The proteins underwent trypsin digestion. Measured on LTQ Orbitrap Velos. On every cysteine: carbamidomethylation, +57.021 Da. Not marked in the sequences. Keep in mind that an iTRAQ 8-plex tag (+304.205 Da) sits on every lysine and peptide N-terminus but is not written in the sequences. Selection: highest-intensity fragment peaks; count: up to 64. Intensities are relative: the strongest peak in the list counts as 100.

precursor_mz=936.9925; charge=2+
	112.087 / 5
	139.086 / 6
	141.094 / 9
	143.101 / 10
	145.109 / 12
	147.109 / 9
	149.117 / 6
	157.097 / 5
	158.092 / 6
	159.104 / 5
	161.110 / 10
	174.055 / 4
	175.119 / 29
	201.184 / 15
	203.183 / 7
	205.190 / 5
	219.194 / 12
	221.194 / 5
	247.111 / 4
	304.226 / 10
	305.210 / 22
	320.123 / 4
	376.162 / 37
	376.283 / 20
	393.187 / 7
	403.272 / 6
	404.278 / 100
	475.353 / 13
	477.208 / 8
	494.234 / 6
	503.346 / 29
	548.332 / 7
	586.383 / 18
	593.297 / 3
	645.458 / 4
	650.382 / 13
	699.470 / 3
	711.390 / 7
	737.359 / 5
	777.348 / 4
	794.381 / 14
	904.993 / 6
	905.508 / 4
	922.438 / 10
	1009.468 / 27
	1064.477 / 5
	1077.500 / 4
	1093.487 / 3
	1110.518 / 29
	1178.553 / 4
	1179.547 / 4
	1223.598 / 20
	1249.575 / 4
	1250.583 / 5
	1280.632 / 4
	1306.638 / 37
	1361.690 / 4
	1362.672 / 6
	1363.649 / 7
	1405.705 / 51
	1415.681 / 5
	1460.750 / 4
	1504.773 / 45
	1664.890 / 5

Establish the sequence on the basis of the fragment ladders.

The precursor is at m/z 936.9925, its charge is 2+, and its neutral mass is 1871.970 Da.

We read the y series from the C-terminus, starting from water plus a proton (19.018):
y1 175.119: +156.101 = R
y 393.187: +218.068 = a gap, perhaps A + M(+15.99), or M + S
y 494.234: +101.047 = T
y 593.297: +99.063 = V
y 737.359: +144.062 = a gap, perhaps G + S
y 794.381: +57.022 = G
y 922.438: +128.057 = Q
y 1009.468: +87.030 = S
y 1110.518: +101.050 = T
y 1223.598: +113.080 = L/I
Step from the final y ion to the whole peptide (MH+): 649.38 = residues not identified by this step

b fragments, read from the N-terminus, starting with one proton (1.007):
b1 404.278: +403.271 = V with the terminal +304.21
b2 503.346: +99.068 = V
b3 650.382: +147.036 = M(+15.99)

Partial sequence: VVM[Oxidation]LTSQG[144.062 Da]VT[218.068 Da]R. Read L as L or I.

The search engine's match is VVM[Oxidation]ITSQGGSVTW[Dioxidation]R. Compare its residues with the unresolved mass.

144.062: GS, 144.053 by calculation
218.068: W[Dioxidation], 218.069 by calculation
Its calculated mass is 1871.972 Da, and the precursor gives 1871.970.

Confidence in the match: 90%
Assignments: b_1 = 404.28, y_13-CH4SO = 1405.71, y_2-NH3 = 376.16, y_12-CH4SO = 1306.64, y_10 = 1110.52, y_1 = 175.12, b_2 = 503.35, y_9 = 1009.47, cleaved tag = 305.21, y_11 = 1223.60, a_1 = 376.28, b_3-CH4SO = 586.38, y_7 = 794.38, b_3 = 650.38, a_2 = 475.35, y_8 = 922.44, y_3-NH3 = 477.21, y_2 = 393.19, precursor-CH4SO²⁺ = 904.99, y_1-NH3 = 158.09, y_3 = 494.23, Imm-R-NH3 = 112.09, y_6 = 737.36, internal TW[Dioxidation] = 320.12, internal VM[Oxidation] = 247.11, y_7-NH3 = 777.35, y_4 = 593.30, y_10-NH3 = 1093.49, b_4-CH4SO = 699.47